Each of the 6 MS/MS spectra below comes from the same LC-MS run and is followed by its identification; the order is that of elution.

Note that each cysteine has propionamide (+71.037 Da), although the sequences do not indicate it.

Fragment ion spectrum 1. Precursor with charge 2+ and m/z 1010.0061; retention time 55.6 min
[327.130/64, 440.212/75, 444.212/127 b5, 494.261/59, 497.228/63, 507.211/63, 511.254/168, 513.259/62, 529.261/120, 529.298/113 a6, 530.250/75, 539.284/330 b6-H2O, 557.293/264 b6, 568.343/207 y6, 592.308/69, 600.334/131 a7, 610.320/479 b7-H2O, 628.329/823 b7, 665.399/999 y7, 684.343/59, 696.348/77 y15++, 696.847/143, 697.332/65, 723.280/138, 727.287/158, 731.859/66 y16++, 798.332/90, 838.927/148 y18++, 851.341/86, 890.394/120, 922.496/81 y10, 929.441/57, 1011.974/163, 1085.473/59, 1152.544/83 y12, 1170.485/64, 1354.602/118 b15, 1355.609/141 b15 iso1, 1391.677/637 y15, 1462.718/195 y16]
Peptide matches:
#1 DGAVTLAPAADDAGEPPPVAGK 0.90
Modifications: none | Theoretical neutral mass: 2017.9956 Da | Share of listed intensity explained: 71% | Bond coverage: 8 of 21 | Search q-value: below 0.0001

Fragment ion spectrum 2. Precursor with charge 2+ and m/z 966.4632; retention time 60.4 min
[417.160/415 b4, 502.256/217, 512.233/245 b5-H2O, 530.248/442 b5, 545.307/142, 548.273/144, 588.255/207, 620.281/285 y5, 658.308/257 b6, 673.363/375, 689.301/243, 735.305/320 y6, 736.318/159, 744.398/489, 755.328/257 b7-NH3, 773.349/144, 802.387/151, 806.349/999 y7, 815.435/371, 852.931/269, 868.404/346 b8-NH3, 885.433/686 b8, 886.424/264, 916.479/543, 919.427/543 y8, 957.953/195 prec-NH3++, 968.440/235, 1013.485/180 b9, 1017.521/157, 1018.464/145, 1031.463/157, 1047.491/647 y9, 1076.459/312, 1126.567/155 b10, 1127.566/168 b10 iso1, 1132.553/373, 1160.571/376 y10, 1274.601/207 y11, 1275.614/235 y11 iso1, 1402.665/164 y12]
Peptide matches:
#1 DATEIQNIQIADGDVCR 0.99
Modifications: only the fixed ones | Theoretical neutral mass: 1930.9055 Da | Share of listed intensity explained: 58% | Bond coverage: 9 of 16 | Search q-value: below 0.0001

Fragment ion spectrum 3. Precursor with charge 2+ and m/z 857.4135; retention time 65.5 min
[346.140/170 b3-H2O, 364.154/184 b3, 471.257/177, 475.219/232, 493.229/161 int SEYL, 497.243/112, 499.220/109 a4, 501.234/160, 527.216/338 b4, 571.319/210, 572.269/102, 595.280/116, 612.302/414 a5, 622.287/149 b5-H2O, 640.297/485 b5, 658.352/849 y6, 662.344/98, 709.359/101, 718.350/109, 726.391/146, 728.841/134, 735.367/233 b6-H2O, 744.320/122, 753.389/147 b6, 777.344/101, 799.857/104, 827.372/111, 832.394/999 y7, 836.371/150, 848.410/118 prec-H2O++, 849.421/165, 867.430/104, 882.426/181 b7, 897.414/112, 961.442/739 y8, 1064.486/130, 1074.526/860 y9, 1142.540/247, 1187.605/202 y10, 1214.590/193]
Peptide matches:
#1 FSEYLLECPSAEVR 0.90
Modifications: only the fixed ones | Theoretical neutral mass: 1712.8080 Da | Share of listed intensity explained: 66% | Bond coverage: 6 of 13 | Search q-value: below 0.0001

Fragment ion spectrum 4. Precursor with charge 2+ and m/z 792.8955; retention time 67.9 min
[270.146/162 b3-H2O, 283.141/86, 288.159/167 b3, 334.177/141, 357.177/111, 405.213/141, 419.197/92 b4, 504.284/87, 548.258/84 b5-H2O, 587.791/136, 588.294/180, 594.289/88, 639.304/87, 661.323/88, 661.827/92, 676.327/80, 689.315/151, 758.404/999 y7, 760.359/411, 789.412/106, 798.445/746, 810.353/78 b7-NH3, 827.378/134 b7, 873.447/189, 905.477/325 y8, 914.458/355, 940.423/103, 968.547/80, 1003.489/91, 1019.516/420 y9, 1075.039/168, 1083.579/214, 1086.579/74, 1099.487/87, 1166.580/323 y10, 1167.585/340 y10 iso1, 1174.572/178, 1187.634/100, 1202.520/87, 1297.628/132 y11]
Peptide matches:
#1 TSVMFNFPDQATVK 0.90
Modifications: none | Theoretical neutral mass: 1583.7654 Da | Share of listed intensity explained: 42% | Bond coverage: 5 of 13 | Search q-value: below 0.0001

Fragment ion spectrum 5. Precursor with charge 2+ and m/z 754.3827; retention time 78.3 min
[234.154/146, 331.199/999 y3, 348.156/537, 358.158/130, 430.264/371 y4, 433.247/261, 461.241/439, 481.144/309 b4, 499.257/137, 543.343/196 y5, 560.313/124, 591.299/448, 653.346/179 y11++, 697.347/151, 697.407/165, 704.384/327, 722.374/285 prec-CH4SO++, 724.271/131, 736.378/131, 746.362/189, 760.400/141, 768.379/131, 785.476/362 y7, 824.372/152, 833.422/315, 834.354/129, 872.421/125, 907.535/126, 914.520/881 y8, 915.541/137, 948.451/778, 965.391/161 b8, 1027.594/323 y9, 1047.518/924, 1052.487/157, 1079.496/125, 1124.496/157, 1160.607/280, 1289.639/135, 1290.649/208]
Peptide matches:
#1 DSMM(ox)IEELLVPSK 0.90
#2 DSM(ox)MIEELLVPSK 0.05
Modifications: oxidation on M4 | Theoretical neutral mass: 1506.7310 Da | Share of listed intensity explained: 36% | Bond coverage: 7 of 12 | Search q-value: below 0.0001
Probably co-isolated: FAELVDELDLTDK (2+), giving b3 348.156, b4 461.241, y5 591.299, y6 704.384, y7 833.422, y8 948.451, y9 1047.518, y10 1160.607, y11 1289.639

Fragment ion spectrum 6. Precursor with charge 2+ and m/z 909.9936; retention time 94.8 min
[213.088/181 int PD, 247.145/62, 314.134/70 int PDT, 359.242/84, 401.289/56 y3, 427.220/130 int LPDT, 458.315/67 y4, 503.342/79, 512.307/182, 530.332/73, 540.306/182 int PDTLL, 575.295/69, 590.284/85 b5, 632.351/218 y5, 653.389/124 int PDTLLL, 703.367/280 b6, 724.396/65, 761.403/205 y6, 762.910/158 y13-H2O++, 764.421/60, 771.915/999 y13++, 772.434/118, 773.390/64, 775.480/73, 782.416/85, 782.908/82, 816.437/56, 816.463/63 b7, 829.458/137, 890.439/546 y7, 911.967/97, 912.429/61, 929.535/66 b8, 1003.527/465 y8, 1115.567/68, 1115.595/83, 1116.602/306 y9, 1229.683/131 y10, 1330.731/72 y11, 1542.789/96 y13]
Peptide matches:
#1 YLPDTLLLEECGLLR 0.99
Modifications: only the fixed ones | Theoretical neutral mass: 1817.9597 Da | Share of listed intensity explained: 74% | Bond coverage: 10 of 14 | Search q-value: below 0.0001

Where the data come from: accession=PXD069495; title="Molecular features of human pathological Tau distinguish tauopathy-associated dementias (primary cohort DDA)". The sample was sourced from Homo sapiens. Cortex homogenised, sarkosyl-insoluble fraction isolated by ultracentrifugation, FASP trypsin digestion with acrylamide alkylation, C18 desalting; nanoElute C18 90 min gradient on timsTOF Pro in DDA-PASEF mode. Experimental condition: material: cerebral cortex; clinical group: chronic traumatic encephalopathy; extract: sarkosyl-insoluble fraction. Enzyme used for proteolysis: trypsin. The spectra were recorded on timsTOF Pro.